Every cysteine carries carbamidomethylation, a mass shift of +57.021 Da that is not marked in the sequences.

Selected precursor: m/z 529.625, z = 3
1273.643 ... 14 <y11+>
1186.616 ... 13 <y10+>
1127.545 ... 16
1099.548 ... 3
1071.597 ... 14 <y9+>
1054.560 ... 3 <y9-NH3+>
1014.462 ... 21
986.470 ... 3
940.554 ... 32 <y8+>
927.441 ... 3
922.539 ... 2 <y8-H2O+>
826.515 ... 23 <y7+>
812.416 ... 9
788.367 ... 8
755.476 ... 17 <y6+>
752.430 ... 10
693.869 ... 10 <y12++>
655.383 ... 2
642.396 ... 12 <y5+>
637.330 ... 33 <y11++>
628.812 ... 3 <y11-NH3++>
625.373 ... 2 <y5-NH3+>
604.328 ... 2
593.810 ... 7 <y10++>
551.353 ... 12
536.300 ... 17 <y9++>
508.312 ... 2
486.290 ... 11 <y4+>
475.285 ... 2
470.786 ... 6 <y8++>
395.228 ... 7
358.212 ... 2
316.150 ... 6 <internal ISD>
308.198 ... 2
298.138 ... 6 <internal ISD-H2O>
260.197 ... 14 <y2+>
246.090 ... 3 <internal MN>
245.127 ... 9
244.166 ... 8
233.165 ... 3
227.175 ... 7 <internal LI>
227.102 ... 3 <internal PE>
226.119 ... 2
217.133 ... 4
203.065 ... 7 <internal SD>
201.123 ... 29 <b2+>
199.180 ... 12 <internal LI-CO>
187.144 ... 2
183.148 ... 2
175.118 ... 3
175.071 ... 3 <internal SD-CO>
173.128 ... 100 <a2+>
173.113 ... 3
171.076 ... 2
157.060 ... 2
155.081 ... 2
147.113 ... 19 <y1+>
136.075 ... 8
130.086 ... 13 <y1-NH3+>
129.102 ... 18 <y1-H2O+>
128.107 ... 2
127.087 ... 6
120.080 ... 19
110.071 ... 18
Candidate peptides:
- SLISDMNALRPEIK: confident
PTMs: none; Chemical formula: C68H119N19O22S; Matched intensity: 70%; Residues whose order the peaks leave open: S1-L2, P11-E12

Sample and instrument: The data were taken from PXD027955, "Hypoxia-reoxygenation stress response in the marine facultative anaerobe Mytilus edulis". The sample originates from Mytilus edulis. Recorded for this sample: material: digestive gland mitochondria; extract: phosphoprotein enrichment; treatment: normoxic control. enzyme=trypsin. Measurements were performed with Q Exactive as the instrument.